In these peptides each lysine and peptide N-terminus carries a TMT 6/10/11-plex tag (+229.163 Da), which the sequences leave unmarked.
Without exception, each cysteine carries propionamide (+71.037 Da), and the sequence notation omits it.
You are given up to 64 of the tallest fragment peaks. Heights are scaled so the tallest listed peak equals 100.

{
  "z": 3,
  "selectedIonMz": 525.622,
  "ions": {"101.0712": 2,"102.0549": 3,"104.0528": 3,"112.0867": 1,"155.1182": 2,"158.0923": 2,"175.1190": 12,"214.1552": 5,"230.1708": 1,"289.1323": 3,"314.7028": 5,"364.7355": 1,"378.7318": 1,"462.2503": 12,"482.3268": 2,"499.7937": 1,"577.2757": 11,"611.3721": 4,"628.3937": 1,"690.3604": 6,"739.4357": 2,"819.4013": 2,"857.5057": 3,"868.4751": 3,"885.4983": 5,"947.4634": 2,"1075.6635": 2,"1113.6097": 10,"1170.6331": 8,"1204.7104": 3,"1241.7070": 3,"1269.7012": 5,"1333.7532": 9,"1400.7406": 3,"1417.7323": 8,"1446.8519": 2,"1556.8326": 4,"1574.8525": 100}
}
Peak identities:
mz,ion
175.1190,y1
462.2503,y4
577.2757,y5
690.3604,y6
819.4013,y7
947.4634,y8
628.3937,b3
314.7028,b3 2+
378.7318,b4 2+
885.4983,b5
499.7937,b6 2+
1113.6097,b7
1170.6331,b8
1269.7012,b9
1400.7406,b10
158.0923,y1-NH3
289.1323,y2-NH3
482.3268,b2-NH3
611.3721,b3-NH3
739.4357,b4-NH3
868.4751,b5-NH3
857.5057,a5
1241.7070,a9
1574.8525,precursor
101.0712,imm. Q
102.0549,imm. E
104.0528,imm. M
112.0867,imm. R-NH3
230.1708,tag ion
Proposed peptide: RLEQEIDGVMR, 0.99
Modifications: only the fixed ones
Molecular formula: C63[13C]4H116N19[15N]O21S
Calculated mass: 1573.8449 Da
Explained intensity: 86%
Cleavages seen: 8 of 10
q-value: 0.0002
Residues whose order the peaks leave open: R1-E3

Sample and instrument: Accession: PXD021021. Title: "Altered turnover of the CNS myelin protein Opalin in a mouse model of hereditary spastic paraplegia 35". Sample origin: Mus musculus. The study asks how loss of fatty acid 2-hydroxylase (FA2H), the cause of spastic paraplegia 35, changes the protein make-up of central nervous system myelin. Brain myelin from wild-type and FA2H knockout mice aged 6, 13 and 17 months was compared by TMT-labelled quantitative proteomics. Recorded for this sample: material: brain myelin; mixed conditions: wild type and FA2H knockout at 6, 13 and 17 months. The digestion used trypsin. The experiment used LTQ Orbitrap Velos as its mass spectrometer. Fragments with a clear isotope pattern were recalculated as singly charged ions.